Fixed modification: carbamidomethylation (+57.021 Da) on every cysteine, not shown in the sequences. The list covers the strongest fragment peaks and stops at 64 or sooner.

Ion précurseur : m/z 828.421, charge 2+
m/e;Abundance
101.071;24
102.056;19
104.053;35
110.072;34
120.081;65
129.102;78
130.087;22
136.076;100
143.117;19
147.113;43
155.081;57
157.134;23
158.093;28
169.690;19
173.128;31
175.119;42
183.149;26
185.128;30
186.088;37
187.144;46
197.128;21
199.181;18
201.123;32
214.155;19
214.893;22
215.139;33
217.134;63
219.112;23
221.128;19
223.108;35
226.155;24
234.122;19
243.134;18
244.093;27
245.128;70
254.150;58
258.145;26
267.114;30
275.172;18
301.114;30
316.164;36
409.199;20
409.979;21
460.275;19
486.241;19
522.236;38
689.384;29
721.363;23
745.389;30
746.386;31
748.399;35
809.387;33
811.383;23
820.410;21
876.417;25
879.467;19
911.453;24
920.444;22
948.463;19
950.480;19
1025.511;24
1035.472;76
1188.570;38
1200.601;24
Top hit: TLPGVYNYLINCTK
Assignment confidence: very likely, 90%
Mods: only the fixed ones; Formula: C75H118N18O22S; Calculated mass: 1654.8389 Da; Matched intensity: 30%; Backbone bonds with an ion: 7 of 13; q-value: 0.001
Peak assignments:
136.076,Imm-Y
129.102,y_1-H2O
254.150,internal-PGV
187.144,a_2
147.113,y_1
522.236,y_4
1188.570,y_9
748.399,y_6
215.139,b_2
745.389,b_7
911.453,y_7
1025.511,y_8
721.363,y_12++
130.087,y_1-NH3
197.128,b_2-H2O

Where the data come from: Source species: Dreissena rostriformis bugensis. Digestive gland lysed in urea/thiourea/CHAPS buffer, sonicated, reduced, alkylated and trypsin-digested in solution; nano-LC on PepMap C18 (50 cm) with 170 min gradient; Q Exactive HF-X data-dependent acquisition, top 15. Conditions of this sample: material: digestive gland. Digested with trypsin. Data were collected on Q Exactive HF-X.